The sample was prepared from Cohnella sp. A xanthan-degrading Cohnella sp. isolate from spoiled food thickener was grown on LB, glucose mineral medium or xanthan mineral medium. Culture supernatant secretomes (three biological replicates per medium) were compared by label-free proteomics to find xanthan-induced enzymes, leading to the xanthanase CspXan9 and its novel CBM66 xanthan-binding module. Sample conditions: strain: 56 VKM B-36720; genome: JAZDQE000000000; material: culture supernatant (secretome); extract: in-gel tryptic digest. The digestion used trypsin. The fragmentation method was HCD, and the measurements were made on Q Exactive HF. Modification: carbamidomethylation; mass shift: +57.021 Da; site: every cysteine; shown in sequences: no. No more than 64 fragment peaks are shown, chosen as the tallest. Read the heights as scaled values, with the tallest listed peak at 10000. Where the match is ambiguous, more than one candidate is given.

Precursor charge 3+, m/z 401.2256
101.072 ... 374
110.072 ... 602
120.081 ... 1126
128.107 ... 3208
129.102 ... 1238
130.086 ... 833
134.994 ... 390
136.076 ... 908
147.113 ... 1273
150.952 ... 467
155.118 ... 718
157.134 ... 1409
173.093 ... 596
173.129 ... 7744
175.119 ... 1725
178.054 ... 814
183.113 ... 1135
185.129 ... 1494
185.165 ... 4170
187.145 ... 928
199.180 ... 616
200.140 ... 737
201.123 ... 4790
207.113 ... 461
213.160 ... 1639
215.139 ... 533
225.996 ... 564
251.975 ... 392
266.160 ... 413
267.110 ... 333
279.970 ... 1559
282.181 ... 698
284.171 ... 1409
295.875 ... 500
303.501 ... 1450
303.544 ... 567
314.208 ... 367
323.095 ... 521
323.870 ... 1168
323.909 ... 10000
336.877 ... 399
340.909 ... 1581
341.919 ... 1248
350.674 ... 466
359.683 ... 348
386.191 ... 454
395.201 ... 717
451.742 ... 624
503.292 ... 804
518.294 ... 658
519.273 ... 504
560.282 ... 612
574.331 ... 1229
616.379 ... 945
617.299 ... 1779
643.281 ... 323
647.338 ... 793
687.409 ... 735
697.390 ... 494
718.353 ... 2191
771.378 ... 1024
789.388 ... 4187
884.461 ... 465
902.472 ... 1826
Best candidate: VTVIATGFEHK
Estimated confidence: confident, 99%
Elemental formula: C55H88N14O16
Error: +3.9 ppm
Explained intensity: 56%
Observed mass: 1200.655 Da
Order not fixed by the main ion series: V1-T2
Fragment matches: a2 (173.129), b2 (201.123), y7 (789.388), internal VI-CO (185.165), y6 (718.353), y8 (902.472), y5 (617.299), internal VI (213.160), internal IA (185.129), internal IA-CO (157.134), y2 (284.171), y1 (147.113), y1-H2O (129.102), b2-H2O (183.113), F immonium (120.081), y7-H2O (771.378), y1-NH3 (130.086), y7^2 (395.201), b3-H2O (282.181), y8^2 (451.742), y4 (560.282), H immonium (110.072), internal AT (173.093), b10-H2O^2 (519.273), y6-H2O^2 (350.674), y8-H2O (884.461), y3^2 (207.113), y7-H2O^2 (386.191), y2-H2O (266.160), internal TVI (314.208), y6^2 (359.683), internal EH (267.110)